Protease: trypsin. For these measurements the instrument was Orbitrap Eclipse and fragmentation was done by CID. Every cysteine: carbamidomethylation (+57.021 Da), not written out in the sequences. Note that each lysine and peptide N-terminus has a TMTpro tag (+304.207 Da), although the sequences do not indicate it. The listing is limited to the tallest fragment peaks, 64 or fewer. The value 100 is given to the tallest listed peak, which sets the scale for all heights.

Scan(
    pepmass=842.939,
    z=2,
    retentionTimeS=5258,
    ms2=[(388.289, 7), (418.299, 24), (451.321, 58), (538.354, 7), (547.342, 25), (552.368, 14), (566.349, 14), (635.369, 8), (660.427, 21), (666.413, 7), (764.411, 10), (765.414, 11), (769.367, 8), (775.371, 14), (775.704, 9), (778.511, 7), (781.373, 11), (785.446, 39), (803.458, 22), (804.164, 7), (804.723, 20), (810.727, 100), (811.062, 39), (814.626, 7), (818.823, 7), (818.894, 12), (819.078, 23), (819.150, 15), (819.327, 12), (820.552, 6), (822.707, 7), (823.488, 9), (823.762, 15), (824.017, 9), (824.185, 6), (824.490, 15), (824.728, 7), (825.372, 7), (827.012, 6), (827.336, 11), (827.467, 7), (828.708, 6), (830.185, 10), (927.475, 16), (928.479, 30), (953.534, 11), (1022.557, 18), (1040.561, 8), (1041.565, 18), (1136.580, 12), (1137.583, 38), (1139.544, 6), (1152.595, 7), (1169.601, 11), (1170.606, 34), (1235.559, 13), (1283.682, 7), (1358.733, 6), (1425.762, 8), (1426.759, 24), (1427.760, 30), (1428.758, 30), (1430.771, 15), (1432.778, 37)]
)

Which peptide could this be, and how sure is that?
IEIYES(ph)DK
Confidence: 99%
Lower-ranked matches: nothing close

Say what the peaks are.
451.321,y1
547.342,b2
418.299,b1
660.427,b3
927.475,y5-98
566.349,y2
1136.580,b7-98
1169.601,y7-98
764.411,y4-98
823.488,b4
635.369,y3-98
1040.561,y6-98

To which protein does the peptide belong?
Uncharacterized protein (PF3D7_1362700, C0H5K2), residues 1905 to 1912.

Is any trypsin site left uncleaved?
Missed cleavages: none.